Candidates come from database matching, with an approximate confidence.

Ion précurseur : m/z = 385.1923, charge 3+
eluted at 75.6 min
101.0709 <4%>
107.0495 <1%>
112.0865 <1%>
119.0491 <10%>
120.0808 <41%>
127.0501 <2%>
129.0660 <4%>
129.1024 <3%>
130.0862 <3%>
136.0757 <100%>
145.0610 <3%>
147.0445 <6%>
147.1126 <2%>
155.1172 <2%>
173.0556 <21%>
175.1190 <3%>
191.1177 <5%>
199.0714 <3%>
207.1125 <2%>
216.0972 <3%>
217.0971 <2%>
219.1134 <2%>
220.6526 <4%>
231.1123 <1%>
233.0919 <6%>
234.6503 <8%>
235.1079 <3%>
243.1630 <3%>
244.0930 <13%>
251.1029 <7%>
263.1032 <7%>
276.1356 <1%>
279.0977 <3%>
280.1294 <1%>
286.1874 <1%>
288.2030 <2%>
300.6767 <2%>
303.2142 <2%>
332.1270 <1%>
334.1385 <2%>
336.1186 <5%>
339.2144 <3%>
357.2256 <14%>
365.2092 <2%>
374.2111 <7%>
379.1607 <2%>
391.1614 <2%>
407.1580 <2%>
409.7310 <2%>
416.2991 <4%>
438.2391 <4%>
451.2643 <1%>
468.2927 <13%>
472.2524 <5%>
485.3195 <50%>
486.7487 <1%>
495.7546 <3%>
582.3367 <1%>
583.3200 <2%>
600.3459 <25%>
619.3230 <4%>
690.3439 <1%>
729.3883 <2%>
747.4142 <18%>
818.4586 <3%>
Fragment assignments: 112.0865 [R-NH3 immonium], 129.1024 [y1-H2O], 130.0862 [y1-NH3], 136.0757 [Y immonium], 147.1126 [y1], 244.0930 [internal DGA], 251.1029 [a2], 279.0977 [b2], 286.1874 [y2-NH3], 303.2142 [y2], 332.1270 [internal LDC], 336.1186 [b3], 365.2092 [y6-H2O^2+], 374.2111 [y6^2+], 379.1607 [a4], 407.1580 [b4], 409.7310 [y7^2+], 416.2991 [y3], 438.2391 [y8^2+], 486.7487 [y9-H2O^2+], 495.7546 [y9^2+], 747.4142 [y6], 818.4586 [y7]
Best hit: YDGALDCLRK - 99%
Mods: none | Chemical formula: C49H80N14O16S | Precursor error: -4.0 ppm | Bond coverage: 7 of 9 | Protein match: ADP,ATP carrier protein 1 (AAC1, P04710) | Organism: Saccharomyces cerevisiae | Precursor neutral mass: 1152.555 Da | Residues the ladder does not order: L5-C7

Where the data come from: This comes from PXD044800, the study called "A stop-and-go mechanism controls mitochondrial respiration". Sample origin: Saccharomyces cerevisiae. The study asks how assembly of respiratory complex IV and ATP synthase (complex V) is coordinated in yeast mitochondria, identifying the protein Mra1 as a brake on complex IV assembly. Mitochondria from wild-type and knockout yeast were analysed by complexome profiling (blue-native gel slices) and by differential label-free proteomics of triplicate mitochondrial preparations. Sample conditions: material: mitochondria. The peptides come from proteins digested with trypsin. Source instrument: Orbitrap Exploris 480.